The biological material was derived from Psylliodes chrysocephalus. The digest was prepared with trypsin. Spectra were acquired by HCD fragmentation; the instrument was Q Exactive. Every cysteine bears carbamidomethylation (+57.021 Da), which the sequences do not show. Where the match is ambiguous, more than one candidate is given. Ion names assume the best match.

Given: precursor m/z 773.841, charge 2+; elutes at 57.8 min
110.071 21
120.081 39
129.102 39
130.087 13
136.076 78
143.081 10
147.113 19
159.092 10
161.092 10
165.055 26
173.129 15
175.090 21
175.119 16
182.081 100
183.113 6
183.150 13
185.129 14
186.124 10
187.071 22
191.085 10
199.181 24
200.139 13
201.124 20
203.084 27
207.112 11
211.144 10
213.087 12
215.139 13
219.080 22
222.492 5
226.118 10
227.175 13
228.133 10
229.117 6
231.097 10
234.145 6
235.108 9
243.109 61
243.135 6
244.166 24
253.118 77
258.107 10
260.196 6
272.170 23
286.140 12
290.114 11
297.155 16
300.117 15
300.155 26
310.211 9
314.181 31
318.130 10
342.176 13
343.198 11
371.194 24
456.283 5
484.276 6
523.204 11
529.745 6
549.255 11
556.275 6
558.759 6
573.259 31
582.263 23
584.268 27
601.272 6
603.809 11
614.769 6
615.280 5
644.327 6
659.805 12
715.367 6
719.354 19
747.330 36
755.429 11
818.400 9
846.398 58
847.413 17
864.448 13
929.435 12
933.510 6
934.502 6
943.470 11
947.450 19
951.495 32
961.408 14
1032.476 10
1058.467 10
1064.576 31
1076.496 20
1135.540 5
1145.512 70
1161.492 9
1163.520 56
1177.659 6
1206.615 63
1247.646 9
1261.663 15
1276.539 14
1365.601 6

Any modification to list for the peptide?
No, none to report.

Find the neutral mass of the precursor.
From (m/z − 1.00728) × 2 we get 1545.667 Da.

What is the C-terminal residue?
Y, that is, tyrosine.

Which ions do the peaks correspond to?
- 110.071: Imm-H
- 136.076: Imm-Y
- 175.090: a2
- 182.081: y1
- 203.084: b2
- 235.108: y2-H2O
- 253.118: y2
- 300.117: internal-TES-H2O
- 318.130: internal-TES
- 529.745: b9-H2O++
- 556.275: a5
- 573.259: b10-H2O++
- 582.263: b10++
- 584.268: b5
- 747.330: b6
- 818.400: a7
- 846.398: b7
- 929.435: b8-H2O
- 947.450: b8
- 1076.496: b9
- 1145.512: b10-H2O
- 1163.520: b10
- 1365.601: b12

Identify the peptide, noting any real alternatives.
1. MAMLHYVTESMAY [0.99]

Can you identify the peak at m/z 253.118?
m/z 253.118 is labelled y2, which refers to the last 2 residues (AY), charge 1+.